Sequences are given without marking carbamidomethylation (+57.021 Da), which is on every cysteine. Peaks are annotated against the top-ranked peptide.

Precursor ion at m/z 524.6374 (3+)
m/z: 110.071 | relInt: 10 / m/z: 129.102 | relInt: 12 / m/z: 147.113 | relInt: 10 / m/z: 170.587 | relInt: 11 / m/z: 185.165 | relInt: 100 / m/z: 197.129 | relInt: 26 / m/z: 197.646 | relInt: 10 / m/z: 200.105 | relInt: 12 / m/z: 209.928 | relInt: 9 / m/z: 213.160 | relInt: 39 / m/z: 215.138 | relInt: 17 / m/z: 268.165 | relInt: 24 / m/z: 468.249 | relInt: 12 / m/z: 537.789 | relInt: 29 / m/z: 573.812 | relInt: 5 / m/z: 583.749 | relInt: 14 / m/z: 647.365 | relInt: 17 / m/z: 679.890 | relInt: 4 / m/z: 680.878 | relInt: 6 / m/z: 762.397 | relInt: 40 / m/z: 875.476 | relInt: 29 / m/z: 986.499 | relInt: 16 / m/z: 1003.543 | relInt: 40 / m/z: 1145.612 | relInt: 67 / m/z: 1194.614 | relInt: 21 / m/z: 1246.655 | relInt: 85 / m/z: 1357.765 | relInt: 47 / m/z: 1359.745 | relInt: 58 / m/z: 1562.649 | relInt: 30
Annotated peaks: a2 = 185.165; LT-H2O internal = 197.129; AQ internal = 200.105; b2 = 213.160; LT internal = 215.138; y9++ = 537.789; y5 = 647.365; y6 = 762.397; y7 = 875.476; y8-NH3 = 986.499; y8 = 1003.543; y10 = 1145.612; y11 = 1246.655; y12 = 1359.745
Candidate peptides: {"LVLTAAQLDALKCR": "99%"}
Mods: only the fixed ones | Mass error: +2.5 ppm | Explained intensity: 72% | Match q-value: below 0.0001 | Residues whose order the peaks leave open: L1-V2, A10-R14

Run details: Organism: Salmonella enterica subsp. enterica serovar Typhimurium str. 14028S. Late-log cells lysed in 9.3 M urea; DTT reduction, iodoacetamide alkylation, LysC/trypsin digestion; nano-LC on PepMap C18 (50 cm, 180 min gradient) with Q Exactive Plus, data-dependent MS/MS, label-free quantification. Recorded for this sample: strain: 14028s (NCTC 12023); genotype: wild type; material: whole cell lysate; treatment: growth temperature 20 °C; medium: LB medium. The proteins underwent trypsin digestion.